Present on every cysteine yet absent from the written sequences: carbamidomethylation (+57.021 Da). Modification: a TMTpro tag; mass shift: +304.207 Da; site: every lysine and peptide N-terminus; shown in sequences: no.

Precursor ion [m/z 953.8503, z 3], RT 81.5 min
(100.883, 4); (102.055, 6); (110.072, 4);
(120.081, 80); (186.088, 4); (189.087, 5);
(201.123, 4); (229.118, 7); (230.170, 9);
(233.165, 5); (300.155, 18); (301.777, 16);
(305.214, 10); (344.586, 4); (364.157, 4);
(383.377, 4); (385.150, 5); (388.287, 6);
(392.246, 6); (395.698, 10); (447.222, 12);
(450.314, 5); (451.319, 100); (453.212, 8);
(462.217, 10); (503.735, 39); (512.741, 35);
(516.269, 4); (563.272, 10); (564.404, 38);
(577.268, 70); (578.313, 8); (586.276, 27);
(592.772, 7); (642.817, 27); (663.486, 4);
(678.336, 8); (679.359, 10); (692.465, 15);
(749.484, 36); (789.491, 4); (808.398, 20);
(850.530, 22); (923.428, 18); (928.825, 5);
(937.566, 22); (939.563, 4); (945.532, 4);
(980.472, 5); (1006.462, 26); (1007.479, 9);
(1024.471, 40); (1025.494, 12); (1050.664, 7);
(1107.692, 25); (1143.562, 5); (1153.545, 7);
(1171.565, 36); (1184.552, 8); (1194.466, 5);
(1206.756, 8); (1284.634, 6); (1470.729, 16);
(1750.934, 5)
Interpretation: SGETEDNFIADLSVGLASGQIK
Estimated confidence: fairly high
Modifications: only the fixed ones; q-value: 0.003; Observed mass: 2858.529 Da; Order taken from the database: G2-E3, N7-F8, I9-S18
Ion assignments: immonium E (102.055), immonium F (120.081), int IAD (300.155), cleaved tag (305.214), b1+ (392.246), int FIAD (447.222), y1+ (451.319), y2+ (564.404), b3+ (578.313), b4+ (679.359), y3+ (692.465), y4+ (749.484), b5+ (808.398), b6+ (923.428), b8+ (1184.552)

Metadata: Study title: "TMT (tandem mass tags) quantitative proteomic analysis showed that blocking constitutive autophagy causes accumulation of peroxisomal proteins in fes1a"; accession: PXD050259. The analysed material came from Arabidopsis thaliana. The sample: material: seedlings; medium: MS solid medium. The peptides result from digestion with trypsin. The instrument in this experiment was Q Exactive HF; ions were fragmented by HCD.